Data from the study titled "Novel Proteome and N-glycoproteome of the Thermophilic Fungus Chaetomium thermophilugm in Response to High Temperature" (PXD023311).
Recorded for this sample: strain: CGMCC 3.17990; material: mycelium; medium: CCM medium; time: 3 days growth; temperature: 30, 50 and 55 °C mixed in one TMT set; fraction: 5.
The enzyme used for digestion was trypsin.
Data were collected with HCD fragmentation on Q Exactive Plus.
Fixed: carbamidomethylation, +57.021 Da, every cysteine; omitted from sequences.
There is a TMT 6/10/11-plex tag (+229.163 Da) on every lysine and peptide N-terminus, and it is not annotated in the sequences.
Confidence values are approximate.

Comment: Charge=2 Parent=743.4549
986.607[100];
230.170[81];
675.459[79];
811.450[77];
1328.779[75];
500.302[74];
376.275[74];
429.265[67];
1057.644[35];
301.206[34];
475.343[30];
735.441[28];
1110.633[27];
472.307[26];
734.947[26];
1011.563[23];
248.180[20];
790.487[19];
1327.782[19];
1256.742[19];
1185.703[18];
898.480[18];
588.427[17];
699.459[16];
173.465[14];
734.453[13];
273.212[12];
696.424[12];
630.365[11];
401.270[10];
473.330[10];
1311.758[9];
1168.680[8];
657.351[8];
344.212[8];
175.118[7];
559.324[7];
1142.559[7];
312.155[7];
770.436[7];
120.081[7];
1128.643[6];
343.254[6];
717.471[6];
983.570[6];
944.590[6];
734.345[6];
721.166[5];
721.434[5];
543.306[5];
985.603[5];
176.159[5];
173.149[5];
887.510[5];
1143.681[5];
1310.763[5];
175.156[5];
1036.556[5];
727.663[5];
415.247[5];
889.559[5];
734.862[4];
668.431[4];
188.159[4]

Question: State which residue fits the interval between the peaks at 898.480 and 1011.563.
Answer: gap=113.083; residue=leucine or isoleucine (L/I); residue mass=113.084

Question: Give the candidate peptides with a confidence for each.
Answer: AQAPVDSLVK
Reliability: secure, 99%

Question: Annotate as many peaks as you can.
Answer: 230.170 is cleaved tag | 273.212 is a1 | 301.206 is b1 | 312.155 is int(PVD) | 376.275 is y1 | 401.270 is a2 | 429.265 is b2 | 472.307 is a3 | 475.343 is y2 | 500.302 is b3 | 588.427 is y3 | 668.431 is a5 | 675.459 is y4 | 696.424 is b5 | 734.453 is parent-H2O(2+) | 734.947 is parent-NH3(2+) | 790.487 is y5 | 811.450 is b6 | 889.559 is y6 | 898.480 is b7 | 983.570 is a8 | 986.607 is y7 | 1011.563 is b8 | 1057.644 is y8 | 1110.633 is b9 | 1168.680 is y9-NH3 | 1185.703 is y9